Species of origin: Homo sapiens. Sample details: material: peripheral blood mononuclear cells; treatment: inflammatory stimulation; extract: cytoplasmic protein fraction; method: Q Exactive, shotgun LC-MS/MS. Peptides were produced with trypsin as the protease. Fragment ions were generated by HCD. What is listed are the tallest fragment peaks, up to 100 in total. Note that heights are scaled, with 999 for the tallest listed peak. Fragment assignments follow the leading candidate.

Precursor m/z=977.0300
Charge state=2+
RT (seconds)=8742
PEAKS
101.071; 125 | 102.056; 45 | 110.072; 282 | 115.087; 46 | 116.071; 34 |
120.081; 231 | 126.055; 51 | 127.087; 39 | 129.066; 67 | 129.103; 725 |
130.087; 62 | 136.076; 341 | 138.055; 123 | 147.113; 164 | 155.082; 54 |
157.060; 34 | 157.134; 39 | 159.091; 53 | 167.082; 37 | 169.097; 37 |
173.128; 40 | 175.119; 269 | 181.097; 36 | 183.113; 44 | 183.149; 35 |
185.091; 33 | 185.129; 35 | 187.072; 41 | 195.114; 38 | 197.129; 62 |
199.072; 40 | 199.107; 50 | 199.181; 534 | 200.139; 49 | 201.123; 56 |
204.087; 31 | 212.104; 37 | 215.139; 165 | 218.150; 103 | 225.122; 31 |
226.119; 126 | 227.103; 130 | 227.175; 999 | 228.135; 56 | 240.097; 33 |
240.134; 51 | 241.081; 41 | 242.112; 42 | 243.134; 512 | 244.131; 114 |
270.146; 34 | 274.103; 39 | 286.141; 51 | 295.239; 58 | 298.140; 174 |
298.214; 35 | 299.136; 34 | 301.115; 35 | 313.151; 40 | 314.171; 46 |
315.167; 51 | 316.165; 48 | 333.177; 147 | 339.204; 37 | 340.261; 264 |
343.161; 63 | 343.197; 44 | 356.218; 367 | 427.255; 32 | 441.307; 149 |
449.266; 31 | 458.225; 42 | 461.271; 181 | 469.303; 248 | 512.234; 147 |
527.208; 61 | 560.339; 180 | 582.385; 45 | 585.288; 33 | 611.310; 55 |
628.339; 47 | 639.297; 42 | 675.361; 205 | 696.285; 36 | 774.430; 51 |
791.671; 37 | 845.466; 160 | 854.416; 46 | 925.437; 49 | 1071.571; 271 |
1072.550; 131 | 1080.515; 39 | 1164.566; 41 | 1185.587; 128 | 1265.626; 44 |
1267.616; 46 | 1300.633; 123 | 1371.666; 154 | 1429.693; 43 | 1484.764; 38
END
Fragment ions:
- 102.06: imm E
- 129.10: y1-H2O
- 130.09: y1-NH3
- 147.11: y1
- 199.18: a2
- 200.14: y2-H2O
- 201.12: y2-NH3
- 218.15: y2
- 227.18: b2
- 286.14: internal AVD
- 298.14: internal PEA
- 301.12: internal ADN
- 314.17: internal EIA
- 315.17: y3-H2O
- 333.18: y3
- 340.26: b3
- 343.20: internal DVK
- 356.22: internal LLE
- 427.26: internal LEIA
- 441.31: a4
- 458.23: internal DVKD
- 461.27: y4
- 469.30: b4
- 512.23: internal PEAVD
- 560.34: y5
- 582.39: b5
- 675.36: y6
- 774.43: y7
- 845.47: y8
- 1071.57: y10
- 1300.63: y12
- 1371.67: y13
- 1484.76: y14
Best candidate: LLLEIADNPEAVDVKDAK
Probability: 99%
Other candidates: nothing close
Modified residues: none | Molecular formula: C86H145N21O30 | Monoisotopic mass: 1952.0466 Da | Bonds covered: 14 of 17 | From protein: Serine/threonine-protein phosphatase 6 regulatory ankyrin repeat subunit B (ANKRD44, Q8N8A2) | Position in protein: 652-669 | Observed mass: 1952.045 Da